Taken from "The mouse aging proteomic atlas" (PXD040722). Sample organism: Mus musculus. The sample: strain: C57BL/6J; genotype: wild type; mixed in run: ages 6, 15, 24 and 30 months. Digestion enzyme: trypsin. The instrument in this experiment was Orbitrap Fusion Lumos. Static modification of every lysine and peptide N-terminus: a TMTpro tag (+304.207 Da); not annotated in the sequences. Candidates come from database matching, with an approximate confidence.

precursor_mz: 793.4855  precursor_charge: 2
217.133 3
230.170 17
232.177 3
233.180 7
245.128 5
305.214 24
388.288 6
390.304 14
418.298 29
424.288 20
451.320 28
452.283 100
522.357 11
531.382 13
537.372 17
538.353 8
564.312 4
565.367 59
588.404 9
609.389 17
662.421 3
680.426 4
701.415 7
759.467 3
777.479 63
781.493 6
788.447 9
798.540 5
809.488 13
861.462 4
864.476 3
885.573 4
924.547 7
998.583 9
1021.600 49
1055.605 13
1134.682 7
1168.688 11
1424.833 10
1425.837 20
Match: FIPFPASAK
Probability: 99%
Modifications: only the fixed ones | Elemental formula: C65[13C]14H122N12[15N]4O17 | Calculated monoisotopic mass: 1584.9525 Da | Cleavages seen: 8 of 8 | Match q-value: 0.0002 | From protein: Tapasin (Tapbp, Q9R233) | Position in protein: 99-107 | Organism: Mus musculus | Order not fixed by the main ion series: none
Annotation: 451.320 is y1; 522.357 is y2; 609.389 is y3; 680.426 is y4; 777.479 is y5; 924.547 is y6; 1021.600 is y7; 1134.682 is y8; 452.283 is b1; 565.367 is b2; 662.421 is b3; 809.488 is b4; 759.467 is y5-H2O; 424.288 is a1; 537.372 is a2; 781.493 is a4; 217.133 is int. PF-CO; 245.128 is int. PF; 305.214 is cleaved tag